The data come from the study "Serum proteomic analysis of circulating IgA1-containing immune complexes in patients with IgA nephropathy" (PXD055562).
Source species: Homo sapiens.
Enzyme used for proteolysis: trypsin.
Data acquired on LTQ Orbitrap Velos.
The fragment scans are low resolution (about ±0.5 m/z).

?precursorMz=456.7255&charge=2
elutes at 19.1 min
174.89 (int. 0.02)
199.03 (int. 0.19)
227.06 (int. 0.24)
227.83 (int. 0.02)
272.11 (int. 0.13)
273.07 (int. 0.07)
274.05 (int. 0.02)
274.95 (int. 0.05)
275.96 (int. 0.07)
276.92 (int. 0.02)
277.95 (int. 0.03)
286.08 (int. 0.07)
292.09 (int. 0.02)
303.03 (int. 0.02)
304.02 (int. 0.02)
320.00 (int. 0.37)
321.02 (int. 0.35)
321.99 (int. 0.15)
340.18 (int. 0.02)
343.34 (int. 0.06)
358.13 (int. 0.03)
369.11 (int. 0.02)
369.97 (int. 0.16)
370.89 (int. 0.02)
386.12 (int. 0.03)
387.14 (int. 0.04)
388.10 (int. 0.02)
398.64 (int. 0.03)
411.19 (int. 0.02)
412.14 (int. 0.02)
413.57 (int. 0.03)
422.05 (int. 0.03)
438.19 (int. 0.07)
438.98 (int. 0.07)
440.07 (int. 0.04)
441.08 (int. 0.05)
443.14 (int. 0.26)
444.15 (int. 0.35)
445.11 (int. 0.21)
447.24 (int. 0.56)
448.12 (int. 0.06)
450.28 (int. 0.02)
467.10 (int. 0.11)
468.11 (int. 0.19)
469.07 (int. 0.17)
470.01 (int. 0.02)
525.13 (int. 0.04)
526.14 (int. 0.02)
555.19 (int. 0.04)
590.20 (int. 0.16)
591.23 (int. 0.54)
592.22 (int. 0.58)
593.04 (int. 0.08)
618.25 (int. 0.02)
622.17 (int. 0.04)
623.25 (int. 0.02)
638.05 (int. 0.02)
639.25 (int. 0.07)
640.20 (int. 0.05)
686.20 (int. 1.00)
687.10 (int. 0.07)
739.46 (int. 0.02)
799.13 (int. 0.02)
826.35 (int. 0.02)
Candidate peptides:
- LLCNFM[Oxidation]R (confidence 0.99)
Mods: oxidation on M6 | Formula: C39H65N11O10S2 | Intensity explained: 40% | Backbone bonds with an ion: 4 of 6 | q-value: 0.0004
Ion assignments: 686.20: y5 | 447.24: precursor-H2O^2 | 591.23: b5 | 444.15: b4 | 227.06: b2 | 199.03: a2 | 687.10: y5+i | 292.09: y4^2